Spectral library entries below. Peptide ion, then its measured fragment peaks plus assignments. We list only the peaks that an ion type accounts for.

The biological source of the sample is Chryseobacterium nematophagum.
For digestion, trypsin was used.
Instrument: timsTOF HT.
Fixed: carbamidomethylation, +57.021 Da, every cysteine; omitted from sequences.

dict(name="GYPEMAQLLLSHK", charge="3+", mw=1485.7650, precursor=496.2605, moz=np.array([266.1625, 284.1683, 353.1935, 371.2009, 410.7542, 429.1840, 484.2883, 557.2396, 585.3289, 597.3722, 633.8573, 670.3271, 710.4655, 838.5242, 909.5450, 1040.5983, 1266.6912]), I=np.array([12, 18, 14, 72, 14, 26, 34, 66, 20, 44, 34, 45, 29, 29, 28, 52, 100]), annotation=["y2-H2O", "y2", "y3-H2O", "y3", "y7-H2O++", "b4-H2O", "y4", "internal PEMAQ", "y10++", "y5", "y11++", "internal PEMAQL", "y6", "y7", "y8", "y9", "y11"])
Confidence: 99%

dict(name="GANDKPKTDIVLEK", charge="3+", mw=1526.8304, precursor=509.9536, moz=np.array([276.1539, 358.1707, 389.2351, 488.3111, 521.8185, 555.3173, 585.8576, 601.3931, 654.3807, 711.3793, 716.4207, 817.4635, 910.4348, 927.4564, 945.5637, 1040.5424, 1042.6165, 1139.5941, 1170.7261, 1267.7296, 1285.7419, 1381.7524, 1382.7511, 1399.7820, 1452.7906, 1527.8387]), I=np.array([12, 11, 39, 33, 15, 23, 14, 31, 38, 12, 36, 52, 10, 19, 14, 14, 77, 13, 21, 20, 63, 32, 32, 100, 13, 27]), annotation=["y2", "internal NDK", "y3", "y4", "y9++", "internal PKTDI", "y10++", "y5", "internal PKTDIV", "b7", "y6", "y7", "b9-NH3", "b9", "y8", "b10", "y9", "b11", "y10", "y11-H2O", "y11", "b13", "y12-NH3", "y12", "y13-H2O", "prec"])
Confidence: 99%

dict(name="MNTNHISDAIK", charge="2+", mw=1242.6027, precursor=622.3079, moz=np.array([331.2377, 446.2614, 448.6866, 499.7669, 533.2990, 598.2430, 613.2982, 711.3198, 897.4882, 913.3798, 984.4145, 1097.4895, 1112.5613, 1243.6128]), I=np.array([3, 6, 4, 5, 3, 4, 16, 7, 8, 5, 7, 4, 4, 100]), annotation=["y3", "y4", "b8-NH3++", "y9++", "y5", "b5", "prec-H2O++", "b6", "y8", "b8", "b9", "b10", "y10", "prec"])
Confidence: 99%

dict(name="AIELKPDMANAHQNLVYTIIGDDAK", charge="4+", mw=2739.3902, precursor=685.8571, moz=np.array([288.0838, 314.1705, 333.1766, 401.1660, 427.2538, 448.2058, 505.2259, 555.3514, 600.2994, 618.3080, 716.8724, 731.3933, 832.4421, 977.4907, 995.5038, 1291.6483, 1419.7067, 1533.7505, 1618.8384, 1629.8124, 1646.8367, 1717.9032, 1745.9033, 1908.9701, 1992.0048, 2010.0177, 2186.0540]), I=np.array([4, 9, 5, 4, 8, 5, 52, 4, 4, 100, 5, 33, 37, 7, 44, 6, 13, 91, 25, 4, 78, 8, 44, 12, 29, 13, 6]), annotation=["internal GDD", "b3", "y3", "internal IGDD", "b4", "y4", "y5", "b5", "y6-H2O", "y6", "y13-NH3++", "y7", "y8", "y9-H2O", "y9", "b12", "b13", "b14", "a15", "b15-NH3", "b15", "a16", "b16", "b17", "b18-H2O", "b18", "y20"])
Confidence: 99%

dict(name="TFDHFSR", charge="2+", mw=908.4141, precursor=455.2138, moz=np.array([221.1296, 262.1483, 322.1501, 392.1899, 400.1622, 409.2191, 473.2160, 501.2096, 529.2505, 546.2799, 547.2273, 620.2820, 643.2982, 644.2776, 648.2786, 661.3066, 808.3738, 909.4223]), I=np.array([1, 2, 1, 1, 3, 23, 4, 5, 3, 46, 1, 2, 3, 6, 1, 100, 32, 41]), annotation=["a2", "y2", "y5-H2O++", "y3-NH3", "internal FDH", "y3", "a4", "b4", "y4-NH3", "y4", "internal FDHF", "a5", "y5-H2O", "y5-NH3", "b5", "y5", "y6", "prec"])
Confidence: 99%